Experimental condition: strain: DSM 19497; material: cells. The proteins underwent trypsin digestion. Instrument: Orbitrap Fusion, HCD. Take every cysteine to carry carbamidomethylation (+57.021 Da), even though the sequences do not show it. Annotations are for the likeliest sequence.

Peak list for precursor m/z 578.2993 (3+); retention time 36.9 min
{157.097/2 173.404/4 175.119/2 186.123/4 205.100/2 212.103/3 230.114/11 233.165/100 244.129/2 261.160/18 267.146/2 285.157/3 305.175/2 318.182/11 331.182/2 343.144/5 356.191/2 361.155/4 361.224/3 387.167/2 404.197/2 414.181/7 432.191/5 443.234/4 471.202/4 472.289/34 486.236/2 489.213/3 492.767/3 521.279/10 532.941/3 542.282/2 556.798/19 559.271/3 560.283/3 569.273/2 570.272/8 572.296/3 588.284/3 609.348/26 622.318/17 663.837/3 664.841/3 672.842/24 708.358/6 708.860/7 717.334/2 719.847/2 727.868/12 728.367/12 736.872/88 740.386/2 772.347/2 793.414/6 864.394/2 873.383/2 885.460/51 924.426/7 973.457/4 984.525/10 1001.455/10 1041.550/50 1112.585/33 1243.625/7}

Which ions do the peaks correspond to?
175.119 (y1 +R), 472.289 (y4 +PSL), 609.348 (y5 +H), 305.175 (y5++), 885.460 (y7 +FE), 443.234 (y7++), 984.525 (y8 +V), 492.767 (y8++), 1041.550 (y9 +G), 521.279 (y9++), 1112.585 (y10 +A), 556.798 (y10++), 1243.625 (y11 +M), 622.318 (y11++), 672.842 (y12++ +T), 708.358 (y13++ +A), 736.872 (y14++ +G), 793.414 (y15++ +I), 261.160 (b2 +FI), 318.182 (b3 +G), 663.837 (y12-H2O++), 727.868 (y14-H2O++), 233.165 (a2), 572.296 (parent-H2O+++), 157.097 (internal GV), 212.103 (internal GAT-H2O), 230.114 (internal GAT), 361.155 (internal GATM), 414.181 (internal FEH), 708.860 (y13++ isotope), 728.367 (y14-H2O++ isotope)

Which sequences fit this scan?
FIGATMAGVFEHPSLR
Conf.: confident